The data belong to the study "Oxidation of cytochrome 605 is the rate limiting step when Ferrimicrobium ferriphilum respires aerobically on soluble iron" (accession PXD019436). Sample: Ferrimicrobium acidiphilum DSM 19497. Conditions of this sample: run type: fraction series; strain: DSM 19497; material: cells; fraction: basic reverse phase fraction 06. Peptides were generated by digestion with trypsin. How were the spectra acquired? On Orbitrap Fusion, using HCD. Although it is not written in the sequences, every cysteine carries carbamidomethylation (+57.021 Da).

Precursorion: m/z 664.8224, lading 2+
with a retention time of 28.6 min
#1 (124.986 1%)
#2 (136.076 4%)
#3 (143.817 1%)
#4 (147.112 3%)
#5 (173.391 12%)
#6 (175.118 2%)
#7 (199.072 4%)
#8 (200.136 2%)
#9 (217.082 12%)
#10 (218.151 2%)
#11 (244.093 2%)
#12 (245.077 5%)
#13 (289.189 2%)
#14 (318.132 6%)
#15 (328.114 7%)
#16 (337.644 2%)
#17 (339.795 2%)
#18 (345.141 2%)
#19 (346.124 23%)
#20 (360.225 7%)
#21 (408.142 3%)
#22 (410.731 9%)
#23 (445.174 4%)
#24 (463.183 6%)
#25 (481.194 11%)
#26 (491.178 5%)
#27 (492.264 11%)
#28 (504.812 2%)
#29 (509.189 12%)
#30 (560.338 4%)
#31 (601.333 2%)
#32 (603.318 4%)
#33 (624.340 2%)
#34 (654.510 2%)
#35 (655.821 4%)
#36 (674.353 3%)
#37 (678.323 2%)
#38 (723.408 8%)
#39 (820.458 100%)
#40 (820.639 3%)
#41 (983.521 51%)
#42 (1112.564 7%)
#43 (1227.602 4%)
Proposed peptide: TN[+0.9840]Q[+0.9840]YPYSIAAAK, 98%
Modified residues: deamidation on N2 and deamidation on Q3
Chemical formula: C60H89N13O21
Explained intensity: 85%
Bond coverage: 10 of 11
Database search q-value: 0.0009
From protein: Bacterial extracellular solute-binding protein (FEAC_09250, A0A0D8FVB3)
Location: 400-411
Taxon: Ferrimicrobium acidiphilum
Measured neutral mass: 1327.630 Da
Marked peaks: 136.076 [imm(Y)], 147.112 [y1], 199.072 [b2-18], 217.082 [b2], 218.151 [y2], 245.077 [N[+0.9840]Q[+0.9840] internal], 289.189 [y3], 318.132 [a3], 328.114 [b3-18], 346.124 [b3], 360.225 [y4], 408.142 [N[+0.9840]Q[+0.9840]Y internal], 410.731 [y8^2+], 481.194 [a4], 491.178 [b4-18], 492.264 [y9^2+], 509.189 [b4], 560.338 [y6], 603.318 [PYSIAA internal], 655.821 [parent-18^2+], 723.408 [y7], 820.458 [y8], 983.521 [y9], 1112.564 [y10], 1227.602 [y11]